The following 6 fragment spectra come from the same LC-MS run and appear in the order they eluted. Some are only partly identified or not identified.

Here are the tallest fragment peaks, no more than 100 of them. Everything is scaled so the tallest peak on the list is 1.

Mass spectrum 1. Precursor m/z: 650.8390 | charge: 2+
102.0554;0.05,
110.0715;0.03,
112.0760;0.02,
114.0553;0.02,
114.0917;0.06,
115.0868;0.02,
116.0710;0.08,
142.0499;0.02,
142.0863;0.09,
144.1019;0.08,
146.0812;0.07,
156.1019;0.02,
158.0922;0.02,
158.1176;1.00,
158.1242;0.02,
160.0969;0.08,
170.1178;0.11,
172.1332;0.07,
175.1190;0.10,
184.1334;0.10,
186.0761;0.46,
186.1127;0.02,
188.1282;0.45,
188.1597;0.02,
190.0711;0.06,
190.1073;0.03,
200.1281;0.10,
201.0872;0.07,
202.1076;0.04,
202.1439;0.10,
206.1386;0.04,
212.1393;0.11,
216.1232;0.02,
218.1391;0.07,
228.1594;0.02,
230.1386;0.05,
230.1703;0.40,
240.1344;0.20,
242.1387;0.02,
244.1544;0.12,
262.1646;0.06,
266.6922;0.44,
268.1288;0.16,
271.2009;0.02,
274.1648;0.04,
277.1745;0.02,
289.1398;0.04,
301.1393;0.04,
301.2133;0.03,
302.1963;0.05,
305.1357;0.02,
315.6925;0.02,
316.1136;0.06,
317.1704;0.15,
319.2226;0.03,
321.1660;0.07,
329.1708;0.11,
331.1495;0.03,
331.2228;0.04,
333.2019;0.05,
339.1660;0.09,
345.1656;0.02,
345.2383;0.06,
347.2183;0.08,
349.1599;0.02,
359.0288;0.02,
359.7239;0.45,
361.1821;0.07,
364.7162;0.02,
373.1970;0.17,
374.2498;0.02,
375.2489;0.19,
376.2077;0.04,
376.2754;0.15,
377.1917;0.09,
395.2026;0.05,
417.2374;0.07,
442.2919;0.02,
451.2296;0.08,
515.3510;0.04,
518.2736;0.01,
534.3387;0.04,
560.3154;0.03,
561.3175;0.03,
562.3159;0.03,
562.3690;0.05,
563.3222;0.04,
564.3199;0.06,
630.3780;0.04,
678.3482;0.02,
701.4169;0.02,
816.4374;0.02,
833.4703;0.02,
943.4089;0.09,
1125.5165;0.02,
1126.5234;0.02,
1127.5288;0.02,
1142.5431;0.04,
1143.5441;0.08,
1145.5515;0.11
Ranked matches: unassigned

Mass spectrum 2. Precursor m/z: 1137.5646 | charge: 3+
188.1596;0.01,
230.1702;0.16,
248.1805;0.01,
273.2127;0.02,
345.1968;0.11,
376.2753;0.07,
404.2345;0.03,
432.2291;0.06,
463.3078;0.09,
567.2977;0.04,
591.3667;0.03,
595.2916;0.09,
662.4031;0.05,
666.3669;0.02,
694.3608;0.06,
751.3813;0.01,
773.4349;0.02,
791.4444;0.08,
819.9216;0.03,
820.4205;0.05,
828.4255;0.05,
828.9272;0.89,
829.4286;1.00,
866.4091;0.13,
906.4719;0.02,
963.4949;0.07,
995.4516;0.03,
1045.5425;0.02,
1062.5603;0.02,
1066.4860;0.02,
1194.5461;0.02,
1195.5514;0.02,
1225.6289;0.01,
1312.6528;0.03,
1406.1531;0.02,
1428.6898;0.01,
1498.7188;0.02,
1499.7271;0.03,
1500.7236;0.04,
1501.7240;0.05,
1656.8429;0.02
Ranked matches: unidentified

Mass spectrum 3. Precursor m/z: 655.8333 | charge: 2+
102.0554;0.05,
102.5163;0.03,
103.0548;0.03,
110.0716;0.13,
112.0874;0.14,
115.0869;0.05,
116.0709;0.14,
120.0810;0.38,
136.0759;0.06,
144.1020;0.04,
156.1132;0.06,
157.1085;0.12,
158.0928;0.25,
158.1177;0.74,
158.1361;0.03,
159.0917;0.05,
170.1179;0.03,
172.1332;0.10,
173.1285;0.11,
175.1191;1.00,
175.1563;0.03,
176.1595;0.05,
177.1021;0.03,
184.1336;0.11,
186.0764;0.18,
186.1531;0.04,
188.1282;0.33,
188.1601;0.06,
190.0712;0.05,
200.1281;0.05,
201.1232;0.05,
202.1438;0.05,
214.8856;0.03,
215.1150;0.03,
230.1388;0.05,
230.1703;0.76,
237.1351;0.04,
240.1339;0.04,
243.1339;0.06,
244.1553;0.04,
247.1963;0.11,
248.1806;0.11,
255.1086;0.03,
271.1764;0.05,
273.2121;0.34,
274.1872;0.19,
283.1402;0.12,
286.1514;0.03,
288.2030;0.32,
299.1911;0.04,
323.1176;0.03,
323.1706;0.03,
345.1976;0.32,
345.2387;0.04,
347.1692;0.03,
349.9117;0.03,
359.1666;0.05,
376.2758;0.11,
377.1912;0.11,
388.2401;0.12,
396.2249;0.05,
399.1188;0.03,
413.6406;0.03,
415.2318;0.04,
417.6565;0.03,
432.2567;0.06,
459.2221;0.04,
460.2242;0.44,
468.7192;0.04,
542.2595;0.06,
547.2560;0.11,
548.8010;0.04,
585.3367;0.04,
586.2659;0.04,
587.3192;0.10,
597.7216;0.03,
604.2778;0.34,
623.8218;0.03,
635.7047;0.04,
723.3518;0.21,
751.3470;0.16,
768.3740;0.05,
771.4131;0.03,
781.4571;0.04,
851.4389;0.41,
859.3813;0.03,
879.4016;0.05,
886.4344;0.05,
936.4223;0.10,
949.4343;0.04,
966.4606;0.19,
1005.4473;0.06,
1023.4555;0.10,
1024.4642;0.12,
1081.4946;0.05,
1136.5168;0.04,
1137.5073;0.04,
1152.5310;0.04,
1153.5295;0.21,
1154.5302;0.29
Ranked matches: {"[+229.1629]-DDSGFQGSLR": "near certain"}
Assigned peaks: immonium R-NH3 at 112.09, immonium F at 120.08, y1-H2O at 157.11, y1-NH3 at 158.09, y1 at 175.12, whole tag at 230.17, y2-NH3 at 271.18, y2 at 288.20, b1 at 345.20, y4-NH3 at 415.23, y4 at 432.26, b2 at 460.22, b3 at 547.26, b4-H2O at 586.27, b4 at 604.28, a5 at 723.35, b5 at 751.35, y8 at 851.44, b6 at 879.40, b7 at 936.42, y9-NH3 at 949.43, y9 at 966.46, b8-H2O at 1005.45, b8 at 1023.46, b8 iso1 at 1024.46

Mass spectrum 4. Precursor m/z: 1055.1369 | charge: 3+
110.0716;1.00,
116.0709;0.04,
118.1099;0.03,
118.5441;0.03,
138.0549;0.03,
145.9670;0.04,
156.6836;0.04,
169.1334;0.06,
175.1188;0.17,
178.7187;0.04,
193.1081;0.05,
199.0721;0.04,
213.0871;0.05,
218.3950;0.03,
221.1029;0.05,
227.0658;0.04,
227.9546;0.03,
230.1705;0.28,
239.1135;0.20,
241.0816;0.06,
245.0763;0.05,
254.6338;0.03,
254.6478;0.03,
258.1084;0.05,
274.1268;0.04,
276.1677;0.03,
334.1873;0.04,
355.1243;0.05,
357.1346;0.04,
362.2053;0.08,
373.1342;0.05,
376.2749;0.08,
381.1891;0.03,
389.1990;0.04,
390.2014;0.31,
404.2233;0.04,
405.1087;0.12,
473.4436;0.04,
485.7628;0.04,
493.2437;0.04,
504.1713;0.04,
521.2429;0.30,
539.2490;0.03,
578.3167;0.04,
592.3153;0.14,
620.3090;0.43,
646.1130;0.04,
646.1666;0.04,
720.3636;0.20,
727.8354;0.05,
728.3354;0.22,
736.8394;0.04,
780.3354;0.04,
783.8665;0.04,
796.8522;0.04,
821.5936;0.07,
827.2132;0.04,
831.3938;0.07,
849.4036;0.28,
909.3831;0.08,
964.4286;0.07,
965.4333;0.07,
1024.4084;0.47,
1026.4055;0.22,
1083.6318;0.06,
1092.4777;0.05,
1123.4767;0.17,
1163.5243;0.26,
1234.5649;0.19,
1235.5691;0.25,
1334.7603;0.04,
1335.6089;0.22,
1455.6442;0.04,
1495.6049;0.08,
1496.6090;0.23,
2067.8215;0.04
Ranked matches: {"[+229.1629]-C[+57.0215]MVC[+57.0215]EDVQEDPVHTAAQDETSQQTR": "near certain"}
Assigned peaks: immonium H at 110.07, y1 at 175.12, int. DP at 213.09, int. HT-H2O at 221.10, int. ED-H2O at 227.07, whole tag at 230.17, int. HT at 239.11, int. ED at 245.08, int. QE at 258.11, y2 at 276.17, int. PVH at 334.19, int. QED-H2O at 355.12, a1 at 362.21, int. QED at 373.13, int. HTAA at 381.19, b1 at 390.20, y3 at 404.22, int. C[+57.0215]ED at 405.11, a2 at 493.24, int. VC[+57.0215]ED at 504.17, b2 at 521.24, a3 at 592.32, b3 at 620.31, y6 at 720.36, y13-H2O++ at 727.84, y13-NH3++ at 728.34, y13++ at 736.84, b4 at 780.34, y7-H2O at 831.39, y7 at 849.40, b5 at 909.38, y8 at 964.43, y8 iso1 at 965.43, b6 at 1024.41, y9 at 1092.48, b7 at 1123.48, y10 at 1163.52, y11 at 1234.56, y11 iso1 at 1235.57, y12 at 1335.61, y13-NH3 at 1455.64, b10 at 1495.60

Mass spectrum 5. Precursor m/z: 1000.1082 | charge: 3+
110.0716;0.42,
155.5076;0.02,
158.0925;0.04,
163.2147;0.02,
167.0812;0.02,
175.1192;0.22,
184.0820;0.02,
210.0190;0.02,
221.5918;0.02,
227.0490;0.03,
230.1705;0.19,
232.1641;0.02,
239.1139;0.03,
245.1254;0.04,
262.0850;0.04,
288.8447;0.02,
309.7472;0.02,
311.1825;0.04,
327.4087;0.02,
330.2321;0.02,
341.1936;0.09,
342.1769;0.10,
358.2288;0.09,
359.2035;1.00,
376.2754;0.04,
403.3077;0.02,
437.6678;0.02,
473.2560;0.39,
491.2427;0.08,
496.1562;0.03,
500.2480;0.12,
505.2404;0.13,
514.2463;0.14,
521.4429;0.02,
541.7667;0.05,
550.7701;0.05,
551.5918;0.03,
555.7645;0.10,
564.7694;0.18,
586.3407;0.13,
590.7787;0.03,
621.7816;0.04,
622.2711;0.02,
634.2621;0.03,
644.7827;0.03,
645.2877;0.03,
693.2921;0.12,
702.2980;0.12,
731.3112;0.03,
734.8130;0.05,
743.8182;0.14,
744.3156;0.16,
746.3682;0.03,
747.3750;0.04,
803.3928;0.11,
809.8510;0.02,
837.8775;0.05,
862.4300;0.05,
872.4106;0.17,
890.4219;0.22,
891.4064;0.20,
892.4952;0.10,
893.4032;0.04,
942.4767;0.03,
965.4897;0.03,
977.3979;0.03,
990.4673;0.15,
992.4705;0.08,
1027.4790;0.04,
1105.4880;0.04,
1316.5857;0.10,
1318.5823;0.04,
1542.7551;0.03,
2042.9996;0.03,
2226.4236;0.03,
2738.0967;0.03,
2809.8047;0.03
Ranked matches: no peptide assigned

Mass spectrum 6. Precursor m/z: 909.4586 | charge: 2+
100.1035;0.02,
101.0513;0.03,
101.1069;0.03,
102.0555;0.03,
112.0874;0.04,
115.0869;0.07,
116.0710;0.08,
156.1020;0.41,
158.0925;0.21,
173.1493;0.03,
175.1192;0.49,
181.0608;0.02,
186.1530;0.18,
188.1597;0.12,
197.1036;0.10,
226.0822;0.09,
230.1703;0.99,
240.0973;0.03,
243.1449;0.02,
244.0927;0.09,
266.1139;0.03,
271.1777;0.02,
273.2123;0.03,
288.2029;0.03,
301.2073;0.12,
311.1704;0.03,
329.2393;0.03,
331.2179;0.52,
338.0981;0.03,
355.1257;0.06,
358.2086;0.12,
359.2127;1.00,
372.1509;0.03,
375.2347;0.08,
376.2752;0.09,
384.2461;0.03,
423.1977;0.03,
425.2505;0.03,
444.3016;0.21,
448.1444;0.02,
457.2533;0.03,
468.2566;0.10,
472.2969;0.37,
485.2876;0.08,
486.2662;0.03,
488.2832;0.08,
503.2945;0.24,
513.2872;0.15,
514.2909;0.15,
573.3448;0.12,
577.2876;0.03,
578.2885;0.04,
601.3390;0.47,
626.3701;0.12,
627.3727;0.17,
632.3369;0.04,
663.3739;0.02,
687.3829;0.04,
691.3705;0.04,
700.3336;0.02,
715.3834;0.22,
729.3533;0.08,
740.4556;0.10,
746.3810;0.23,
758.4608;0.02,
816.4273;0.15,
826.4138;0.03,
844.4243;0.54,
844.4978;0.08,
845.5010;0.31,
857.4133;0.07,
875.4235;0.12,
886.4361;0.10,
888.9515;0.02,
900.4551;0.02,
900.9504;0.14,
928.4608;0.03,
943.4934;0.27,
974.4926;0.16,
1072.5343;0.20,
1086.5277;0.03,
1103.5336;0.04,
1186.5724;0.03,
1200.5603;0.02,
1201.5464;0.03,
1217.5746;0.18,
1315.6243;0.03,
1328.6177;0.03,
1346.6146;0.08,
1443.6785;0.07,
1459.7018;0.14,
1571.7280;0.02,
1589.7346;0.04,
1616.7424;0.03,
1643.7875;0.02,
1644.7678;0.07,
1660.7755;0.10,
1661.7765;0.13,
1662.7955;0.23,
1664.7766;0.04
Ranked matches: no reliable match

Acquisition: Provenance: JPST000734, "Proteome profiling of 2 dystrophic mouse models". Biological source: Mus musculus. Proteolytic enzyme: trypsin. The instrument in this experiment was Q Exactive; ions were fragmented by HCD.